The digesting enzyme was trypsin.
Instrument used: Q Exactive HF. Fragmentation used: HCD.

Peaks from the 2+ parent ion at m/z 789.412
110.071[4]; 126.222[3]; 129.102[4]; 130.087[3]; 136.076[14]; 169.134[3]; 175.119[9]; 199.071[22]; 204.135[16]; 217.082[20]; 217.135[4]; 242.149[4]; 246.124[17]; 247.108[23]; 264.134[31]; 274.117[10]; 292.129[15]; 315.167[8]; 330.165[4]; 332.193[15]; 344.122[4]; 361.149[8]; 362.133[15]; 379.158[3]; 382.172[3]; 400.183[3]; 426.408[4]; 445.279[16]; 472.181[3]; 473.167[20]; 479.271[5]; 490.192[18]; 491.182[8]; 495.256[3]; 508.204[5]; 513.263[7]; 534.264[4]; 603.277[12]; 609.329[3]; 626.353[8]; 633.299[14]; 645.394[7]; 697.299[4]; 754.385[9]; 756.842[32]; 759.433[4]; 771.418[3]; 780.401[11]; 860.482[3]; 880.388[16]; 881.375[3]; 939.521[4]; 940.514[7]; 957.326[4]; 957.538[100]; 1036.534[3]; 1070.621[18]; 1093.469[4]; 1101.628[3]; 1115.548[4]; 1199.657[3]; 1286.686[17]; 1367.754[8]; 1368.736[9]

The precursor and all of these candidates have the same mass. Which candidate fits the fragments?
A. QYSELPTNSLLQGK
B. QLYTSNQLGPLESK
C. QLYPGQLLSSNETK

A
The number of matched b and y ions is 14 for A, 1 for B and 1 for C.

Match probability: 99%
Fragment assignments:
204.135  y2 +GK
332.193  y3 +Q
445.279  y4 +L
645.394  y6 +SL
759.433  y7 +N
860.482  y8 +T
957.538  y9 +P
479.271  y9^2
1070.621  y10 +L
1199.657  y11 +E
1286.686  y12 +S
292.129  b2 +QY
379.158  b3 +S
508.204  b4 +E
129.102  y1-H2O
130.087  y1-NH3
315.167  y3-NH3
939.521  y9-H2O
940.514  y9-NH3
274.117  b2-H2O
361.149  b3-H2O
362.133  b3-NH3
490.192  b4-H2O
491.182  b4-NH3
603.277  b5-H2O
1115.548  b10-H2O
264.134  a2
780.401  prec-H2O^2
199.071  int SE-H2O
217.082  int SE
242.149  int LQ
330.165  int SEL
400.183  int PTNS
513.263  int PTNSL
626.353  int PTNSLL
136.076  immonium Y